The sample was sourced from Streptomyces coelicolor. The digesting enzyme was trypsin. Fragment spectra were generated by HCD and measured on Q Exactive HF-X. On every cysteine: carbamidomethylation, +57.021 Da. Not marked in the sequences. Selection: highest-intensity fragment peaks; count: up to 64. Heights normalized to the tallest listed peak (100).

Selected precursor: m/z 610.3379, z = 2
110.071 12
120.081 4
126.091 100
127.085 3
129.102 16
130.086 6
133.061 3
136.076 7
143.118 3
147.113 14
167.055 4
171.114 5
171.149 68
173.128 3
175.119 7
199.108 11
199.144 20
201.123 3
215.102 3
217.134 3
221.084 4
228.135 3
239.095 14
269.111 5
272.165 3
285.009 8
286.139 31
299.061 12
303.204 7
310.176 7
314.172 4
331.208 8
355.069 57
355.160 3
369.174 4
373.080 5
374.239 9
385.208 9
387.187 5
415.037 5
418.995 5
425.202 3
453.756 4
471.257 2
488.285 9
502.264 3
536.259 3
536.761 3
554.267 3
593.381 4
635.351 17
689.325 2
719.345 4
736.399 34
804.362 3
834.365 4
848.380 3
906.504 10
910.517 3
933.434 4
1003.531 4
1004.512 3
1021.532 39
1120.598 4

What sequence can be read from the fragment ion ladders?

A neutral mass of 1218.661 Da follows from the precursor at m/z 610.3379 with charge 2+.

From a start of water plus a proton (19.018), the y ions read from the C-terminal end:
y1 147.113: +128.095 = K
y? 303.204: +156.091 = possibly R, or G + V (order not shown)
y? 374.239: +71.035 = A
y? 488.285: +114.046 = N
y? 635.351: +147.066 = F
y? 736.399: +101.048 = T
y? 906.504: +170.105 = possibly A + V, or G + L/I (order not shown)
y? 1021.532: +115.028 = D
y? 1120.598: +99.066 = V
From: last y ion; to: whole peptide (MH+); difference: 99.07 = V

b-ion ladder, read starting at the N-terminus, from a single proton (1.007):
b2 199.144: +198.137 = a mass that would fit V + V
b3 314.172: +115.028 = D

Result: VVD[170.105 Da]TFNA[156.091 Da]K, incomplete where a mass is shown.

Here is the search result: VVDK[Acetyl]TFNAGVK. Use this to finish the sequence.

Gap 170.105 -> K[Acetyl] (170.106)
Gap 156.091 -> GV (156.090)
Calculated mass 1218.661 Da; observed 1218.661 Da.

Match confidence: almost certain, 99%
Ions assigned: 120.081 [immonium F], 126.091 [immonium K(ac)-NH3], 129.102 [y1-H2O], 130.086 [y1-NH3], 143.118 [immonium K(ac)], 147.113 [y1], 171.149 [a2], 199.144 [b2], 228.135 [internal AGV], 303.204 [y3], 314.172 [b3], 369.174 [internal DK[Acetyl]T-H2O], 374.239 [y4], 385.208 [internal VDK[Acetyl]], 387.187 [internal DK[Acetyl]T], 453.756 [y8²⁺], 471.257 [y5-NH3], 488.285 [y5], 502.264 [y9-H2O²⁺], 635.351 [y6], 736.399 [y7], 906.504 [y8], 1004.512 [y9-NH3], 1021.532 [y9], 1120.598 [y10]